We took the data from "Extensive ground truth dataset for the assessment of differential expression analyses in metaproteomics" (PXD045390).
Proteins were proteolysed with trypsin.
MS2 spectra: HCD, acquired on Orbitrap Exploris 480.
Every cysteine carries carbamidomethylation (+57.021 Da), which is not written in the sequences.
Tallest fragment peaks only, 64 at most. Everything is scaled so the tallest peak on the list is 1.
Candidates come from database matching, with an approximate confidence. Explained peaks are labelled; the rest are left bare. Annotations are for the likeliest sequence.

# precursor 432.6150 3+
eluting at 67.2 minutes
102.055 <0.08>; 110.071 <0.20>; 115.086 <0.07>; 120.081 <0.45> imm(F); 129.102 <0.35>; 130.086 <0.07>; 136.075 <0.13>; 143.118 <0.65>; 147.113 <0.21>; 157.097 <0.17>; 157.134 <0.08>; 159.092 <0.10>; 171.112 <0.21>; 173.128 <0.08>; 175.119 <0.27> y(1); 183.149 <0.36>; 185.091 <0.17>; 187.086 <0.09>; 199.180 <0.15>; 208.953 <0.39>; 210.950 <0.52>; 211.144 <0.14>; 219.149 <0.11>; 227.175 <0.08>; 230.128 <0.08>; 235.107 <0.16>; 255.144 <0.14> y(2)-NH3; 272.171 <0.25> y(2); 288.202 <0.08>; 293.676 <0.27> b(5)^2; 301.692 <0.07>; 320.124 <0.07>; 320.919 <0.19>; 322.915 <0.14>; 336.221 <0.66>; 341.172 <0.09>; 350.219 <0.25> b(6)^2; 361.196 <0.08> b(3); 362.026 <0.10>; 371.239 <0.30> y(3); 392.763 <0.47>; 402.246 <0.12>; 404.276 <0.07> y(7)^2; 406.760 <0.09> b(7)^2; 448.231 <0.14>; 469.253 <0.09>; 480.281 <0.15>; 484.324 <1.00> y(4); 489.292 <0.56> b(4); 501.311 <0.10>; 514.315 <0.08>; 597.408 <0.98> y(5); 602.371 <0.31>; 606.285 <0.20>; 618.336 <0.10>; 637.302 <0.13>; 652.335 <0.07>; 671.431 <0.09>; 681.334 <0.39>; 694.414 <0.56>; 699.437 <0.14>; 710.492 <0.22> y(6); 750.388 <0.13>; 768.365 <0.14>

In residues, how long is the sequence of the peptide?
Length: 11 residues.

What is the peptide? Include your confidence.
RFGKPIILVPR (prob. 99%)

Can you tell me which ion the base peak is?
m/z 484.324 is assigned as y(4), that is, the last 4 residues (LVPR), charge 1+.

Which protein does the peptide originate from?
Glycosyltransferase (pssE, Q1MD34, Rhizobium johnstonii), residues 79 to 89 (shared; other genes: 11).

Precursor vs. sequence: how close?
Theoretical m/z = 432.6152, thus error = -0.5 ppm.

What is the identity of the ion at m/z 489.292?
m/z 489.292, ion b(4), the first 4 residues (RFGK), charge 1+.